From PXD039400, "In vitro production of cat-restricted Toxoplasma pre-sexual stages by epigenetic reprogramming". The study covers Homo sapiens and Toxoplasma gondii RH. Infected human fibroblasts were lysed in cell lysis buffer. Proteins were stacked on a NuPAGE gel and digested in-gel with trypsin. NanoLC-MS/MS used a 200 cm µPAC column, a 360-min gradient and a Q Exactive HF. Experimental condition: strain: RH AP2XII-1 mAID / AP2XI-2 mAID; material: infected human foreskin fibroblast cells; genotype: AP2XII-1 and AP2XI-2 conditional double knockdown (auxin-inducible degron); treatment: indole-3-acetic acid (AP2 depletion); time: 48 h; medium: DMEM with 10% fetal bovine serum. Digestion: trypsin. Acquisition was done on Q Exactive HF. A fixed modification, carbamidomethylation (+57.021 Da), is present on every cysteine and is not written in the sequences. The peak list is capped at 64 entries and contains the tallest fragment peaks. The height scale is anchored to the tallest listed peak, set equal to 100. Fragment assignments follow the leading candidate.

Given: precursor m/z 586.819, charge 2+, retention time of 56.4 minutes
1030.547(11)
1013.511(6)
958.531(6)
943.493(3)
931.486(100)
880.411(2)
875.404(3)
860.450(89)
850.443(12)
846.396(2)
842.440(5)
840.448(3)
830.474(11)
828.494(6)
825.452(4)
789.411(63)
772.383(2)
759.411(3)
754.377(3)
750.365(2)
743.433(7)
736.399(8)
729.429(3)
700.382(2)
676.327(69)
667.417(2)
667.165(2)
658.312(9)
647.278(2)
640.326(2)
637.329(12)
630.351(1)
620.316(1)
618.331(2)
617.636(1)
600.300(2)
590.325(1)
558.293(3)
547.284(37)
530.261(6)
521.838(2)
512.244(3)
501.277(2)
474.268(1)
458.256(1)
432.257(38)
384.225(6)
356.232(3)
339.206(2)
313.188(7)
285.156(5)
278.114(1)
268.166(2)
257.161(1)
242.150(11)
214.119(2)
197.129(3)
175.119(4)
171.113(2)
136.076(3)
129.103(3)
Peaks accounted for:
mz,ion
175.119,y1 +R
432.257,y4 +GSL
547.284,y5 +N[Deamidated]
676.327,y6 +E
789.411,y7 +I
860.450,y8 +A
931.486,y9 +A
1030.547,y10 +V
242.150,b3 +AAV
313.188,b4 +A
384.225,b5 +A
530.261,y5-17
658.312,y6-18
772.383,y7-17
842.440,y8-18
356.232,a5
171.113,AV internal
Best candidate: AAVAAIEN[Deamidated]GSLR [0.99]
Modifications: deamidation on N8 | Explained intensity: 76% | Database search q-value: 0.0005 | From protein: 3-ketoacyl-CoA reductase, putative (BN1205_019350, V4ZM35) | Residues: 276-287 | Order not fixed by the main ion series: G9-L11